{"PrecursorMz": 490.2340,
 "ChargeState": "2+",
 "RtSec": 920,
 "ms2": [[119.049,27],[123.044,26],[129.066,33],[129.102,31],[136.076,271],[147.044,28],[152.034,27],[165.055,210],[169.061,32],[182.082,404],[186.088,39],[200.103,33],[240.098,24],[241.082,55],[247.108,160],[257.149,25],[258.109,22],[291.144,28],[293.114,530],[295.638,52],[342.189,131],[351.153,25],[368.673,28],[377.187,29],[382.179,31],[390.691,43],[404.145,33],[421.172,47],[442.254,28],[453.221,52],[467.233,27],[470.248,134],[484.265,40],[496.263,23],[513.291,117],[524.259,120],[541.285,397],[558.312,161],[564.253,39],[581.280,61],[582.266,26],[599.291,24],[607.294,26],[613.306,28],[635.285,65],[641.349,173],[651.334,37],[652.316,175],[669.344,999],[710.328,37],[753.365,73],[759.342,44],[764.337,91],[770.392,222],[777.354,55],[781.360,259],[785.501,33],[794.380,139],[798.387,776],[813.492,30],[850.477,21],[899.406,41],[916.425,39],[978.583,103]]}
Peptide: GQRQAQEY
Est. probability: 0.99
Other possibilities: none in contention
Chemical formula: C40H62N14O15 | Error: +1.6 ppm | Explained intensity: 74% | Bond coverage: 6 of 7 | Organism: Homo sapiens | Measured neutral mass: 978.453 Da
Annotated peaks:
| m/z | ion |
|---|---|
| 136.08 | Imm-Y |
| 169.06 | b2-NH3 |
| 182.08 | y1 |
| 186.09 | b2 |
| 200.10 | int(QA) |
| 240.10 | int(QE-H2O) |
| 258.11 | int(QE) |
| 293.11 | y2-H2O |
| 342.19 | b3 |
| 390.69 | b7-H2O^2+ |
| 421.17 | y3-H2O |
| 442.25 | a4 |
| 453.22 | b4-NH3 |
| 470.25 | b4 |
| 484.27 | int(QRQA) |
| 513.29 | a5 |
| 524.26 | b5-NH3 |
| 541.29 | b5 |
| 641.35 | a6 |
| 651.33 | b6-H2O |
| 652.32 | b6-NH3 |
| 669.34 | b6 |
| 770.39 | a7 |
| 777.35 | y6-NH3 |
| 781.36 | b7-NH3 |
| 794.38 | y6 |
| 798.39 | b7 |

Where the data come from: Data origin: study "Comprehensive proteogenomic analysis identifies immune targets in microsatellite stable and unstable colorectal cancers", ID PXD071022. The sample was prepared from Homo sapiens. The sample: material: primary tumor tissue (colon); clinical group: colorectal adenocarcinoma; extract: HLA class I peptides (W6/32 immunoprecipitation). The experiment did not involve protease digestion of the sample. Which instrument? Orbitrap Ascend.